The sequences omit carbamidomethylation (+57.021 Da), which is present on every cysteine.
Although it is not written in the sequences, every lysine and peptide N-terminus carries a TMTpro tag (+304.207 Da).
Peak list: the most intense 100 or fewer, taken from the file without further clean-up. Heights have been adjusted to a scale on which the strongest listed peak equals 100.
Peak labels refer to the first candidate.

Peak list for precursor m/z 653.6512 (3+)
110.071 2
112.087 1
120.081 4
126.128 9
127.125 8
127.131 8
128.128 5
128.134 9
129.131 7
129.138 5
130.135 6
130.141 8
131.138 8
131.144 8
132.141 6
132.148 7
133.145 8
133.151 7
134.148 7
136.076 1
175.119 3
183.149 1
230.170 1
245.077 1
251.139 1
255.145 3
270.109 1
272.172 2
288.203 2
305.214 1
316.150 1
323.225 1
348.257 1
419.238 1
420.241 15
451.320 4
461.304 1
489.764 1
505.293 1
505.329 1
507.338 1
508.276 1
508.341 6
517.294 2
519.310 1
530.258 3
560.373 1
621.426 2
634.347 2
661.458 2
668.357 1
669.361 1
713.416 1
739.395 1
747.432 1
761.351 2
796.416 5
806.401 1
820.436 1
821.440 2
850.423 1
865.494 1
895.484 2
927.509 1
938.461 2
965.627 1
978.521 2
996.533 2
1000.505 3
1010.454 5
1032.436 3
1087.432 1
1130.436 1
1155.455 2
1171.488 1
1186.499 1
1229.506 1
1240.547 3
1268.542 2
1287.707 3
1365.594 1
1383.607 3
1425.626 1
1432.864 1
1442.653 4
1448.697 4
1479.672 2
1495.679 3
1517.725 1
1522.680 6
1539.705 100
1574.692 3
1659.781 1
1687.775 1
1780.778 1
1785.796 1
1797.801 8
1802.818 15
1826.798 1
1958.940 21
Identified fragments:
175.119 y1 +R
272.172 y2 +P
850.423 y7
1010.454 y8 +C
1442.653 y12
1539.705 y13 +P
420.241 b1 +D
517.294 b2 +P
713.416 b4 +PV
1574.692 b11
1687.775 b12 +L
255.145 y2-NH3
1130.436 y9-NH3
1229.506 y10-NH3
1425.626 y12-NH3
1522.680 y13-NH3
761.351 y13-H2O++
1659.781 a12
1958.940 parent
530.258 internal PPVVD[+21.9819]
112.087 immonium R-NH3
120.081 immonium F
305.214 tag ion
126.128 tag reporter
127.125 tag reporter
127.131 tag reporter
128.128 tag reporter
128.134 tag reporter
129.131 tag reporter
129.138 tag reporter
130.135 tag reporter
130.141 tag reporter
131.138 tag reporter
131.144 tag reporter
132.141 tag reporter
132.148 tag reporter
133.145 tag reporter
133.151 tag reporter
134.148 tag reporter
Rank 1: DPPVVDCTCFGLPR with a sodium ion in place of a proton (+21.982 Da); the site is not settled, probability 0.40
Measured neutral mass: 1957.932 Da

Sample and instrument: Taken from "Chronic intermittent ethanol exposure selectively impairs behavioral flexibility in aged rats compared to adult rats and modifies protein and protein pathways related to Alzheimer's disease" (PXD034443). The sample was sourced from Rattus norvegicus. Conditions of this sample: material: hippocampus; time: young adult (8 weeks old at start); tmt mix: ethanol gavage and water gavage rats; fraction: 21. The digest was prepared with trypsin. The mass spectrometer was Q Exactive HF.